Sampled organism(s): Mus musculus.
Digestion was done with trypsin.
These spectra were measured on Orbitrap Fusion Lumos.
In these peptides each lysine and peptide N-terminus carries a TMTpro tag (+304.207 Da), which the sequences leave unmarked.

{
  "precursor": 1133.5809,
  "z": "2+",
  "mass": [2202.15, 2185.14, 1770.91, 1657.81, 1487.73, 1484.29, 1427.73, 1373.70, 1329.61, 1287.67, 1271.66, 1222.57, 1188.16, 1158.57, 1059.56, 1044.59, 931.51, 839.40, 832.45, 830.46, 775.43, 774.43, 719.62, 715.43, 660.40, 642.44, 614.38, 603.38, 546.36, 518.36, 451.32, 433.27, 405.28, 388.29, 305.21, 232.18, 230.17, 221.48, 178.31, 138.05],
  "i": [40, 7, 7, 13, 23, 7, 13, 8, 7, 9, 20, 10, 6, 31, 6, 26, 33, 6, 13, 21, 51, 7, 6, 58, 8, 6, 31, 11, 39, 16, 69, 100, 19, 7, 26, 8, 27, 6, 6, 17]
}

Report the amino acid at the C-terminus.
K, that is, lysine.

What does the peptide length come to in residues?
15 residues in total.

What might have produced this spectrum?
QIGGDGM[+15.9949]QDITDTYK
Match probability: 99%

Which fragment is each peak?
433.27 (b1), 451.32 (y1), 715.43 (y3), 775.43 (b5), 546.36 (b2), 931.51 (y5), 1158.57 (b9-64), 614.38 (y2), 1044.59 (y6), 305.21 (tag ion), 1487.73 (b12-64), 830.46 (y4), 1271.66 (b10-64), 405.28 (a1), 518.36 (a2), 832.45 (b6), 1427.73 (y10-64), 603.38 (b3), 1222.57 (b9), 1287.67 (y8), 660.40 (b4)

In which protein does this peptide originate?
Coagulation factor XIII A chain (F13a1, Q8BH61), residues 469 to 483.

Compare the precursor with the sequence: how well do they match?
Calculation gives m/z 1133.5795, hence an error of +1.3 ppm.

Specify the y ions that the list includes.
y1, y2, y3, y4, y5, y6 and y8.